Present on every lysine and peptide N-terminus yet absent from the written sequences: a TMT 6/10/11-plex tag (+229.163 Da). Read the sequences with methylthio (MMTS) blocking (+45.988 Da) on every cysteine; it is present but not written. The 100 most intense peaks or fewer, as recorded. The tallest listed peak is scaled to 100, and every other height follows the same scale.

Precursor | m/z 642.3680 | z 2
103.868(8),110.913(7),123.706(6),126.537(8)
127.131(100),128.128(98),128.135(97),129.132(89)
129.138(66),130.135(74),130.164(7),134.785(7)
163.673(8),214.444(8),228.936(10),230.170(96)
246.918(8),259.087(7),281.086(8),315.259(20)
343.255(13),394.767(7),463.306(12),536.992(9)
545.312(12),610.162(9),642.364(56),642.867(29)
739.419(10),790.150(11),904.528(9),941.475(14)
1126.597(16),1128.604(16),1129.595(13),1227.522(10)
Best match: ISDEFSK, more likely than not
Neutral mass: 1282.721 Da
Fragment annotation: 127.131: reporter ion; 128.128: reporter ion; 128.135: reporter ion; 129.132: reporter ion; 129.138: reporter ion; 130.135: reporter ion; 230.170: cleaved tag; 315.259: a1; 343.255: b1; 463.306: y2; 545.312: b3; 642.364: precursor++; 642.867: precursor++ 13C; 739.419: y4; 941.475: y6

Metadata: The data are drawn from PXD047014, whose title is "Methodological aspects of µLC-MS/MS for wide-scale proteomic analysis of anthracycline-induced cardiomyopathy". Derived from Oryctolagus cuniculus. The study tests whether microflow LC-MS/MS can replace nanoflow LC-MS/MS for deep TMT-based proteomics, applied to rabbit left ventricular myocardium from severe daunorubicin-induced cardiomyopathy. Three daunorubicin-treated and three saline control rabbits were TMT-labelled, pooled, and analysed after 1D or 2D (high-pH fractionation) separation. The sample: strain: New Zealand White; material: left ventricular myocardium; tmt channels: daunorubicin-treated and saline control, 3 animals each. Enzymatic digestion was performed using trypsin. Acquisition: HCD on Q Exactive.